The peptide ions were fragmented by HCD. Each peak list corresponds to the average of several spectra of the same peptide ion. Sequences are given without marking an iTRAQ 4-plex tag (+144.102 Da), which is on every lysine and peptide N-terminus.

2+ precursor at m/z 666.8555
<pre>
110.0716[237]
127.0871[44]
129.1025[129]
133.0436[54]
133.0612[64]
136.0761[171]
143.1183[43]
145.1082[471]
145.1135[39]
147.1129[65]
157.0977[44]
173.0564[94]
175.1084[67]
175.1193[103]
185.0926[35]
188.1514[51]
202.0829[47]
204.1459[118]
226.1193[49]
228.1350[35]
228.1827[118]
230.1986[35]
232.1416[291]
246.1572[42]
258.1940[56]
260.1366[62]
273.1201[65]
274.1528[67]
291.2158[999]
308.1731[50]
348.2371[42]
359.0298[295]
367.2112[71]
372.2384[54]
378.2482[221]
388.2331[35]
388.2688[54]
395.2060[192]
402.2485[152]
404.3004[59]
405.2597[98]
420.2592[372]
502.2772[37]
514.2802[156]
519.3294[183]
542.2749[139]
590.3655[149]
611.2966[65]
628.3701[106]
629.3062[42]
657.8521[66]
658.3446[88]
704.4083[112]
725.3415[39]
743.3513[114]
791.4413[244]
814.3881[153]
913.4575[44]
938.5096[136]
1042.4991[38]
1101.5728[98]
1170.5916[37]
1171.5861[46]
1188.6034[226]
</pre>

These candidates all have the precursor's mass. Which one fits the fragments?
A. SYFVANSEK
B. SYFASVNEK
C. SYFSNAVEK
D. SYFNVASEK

Answer: C (SYFSNAVEK). How many b and y ions match? 10 for A, 10 for B, 16 for C and 10 for D.

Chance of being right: 99%
Marked peaks: 291.2158 -> y1, 145.1082 -> whole tag, 420.2592 -> y2, 232.1416 -> b1, 791.4413 -> y6, 395.2060 -> b2, 519.3294 -> y3, 136.0761 -> immonium Y, 514.2802 -> a3, 814.3881 -> b6, 402.2485 -> y2-H2O, 590.3655 -> y4, 542.2749 -> b3, 938.5096 -> y7, 204.1459 -> a1, 743.3513 -> b5, 704.4083 -> y5, 1101.5728 -> y8, 658.3446 -> parent-NH3^2+, 367.2112 -> a2, 657.8521 -> parent-H2O^2+, 611.2966 -> b4-H2O, 273.1201 -> int. SNA, 202.0829 -> int. SN, 913.4575 -> b7, 629.3062 -> b4, 725.3415 -> b5-H2O, 1042.4991 -> b8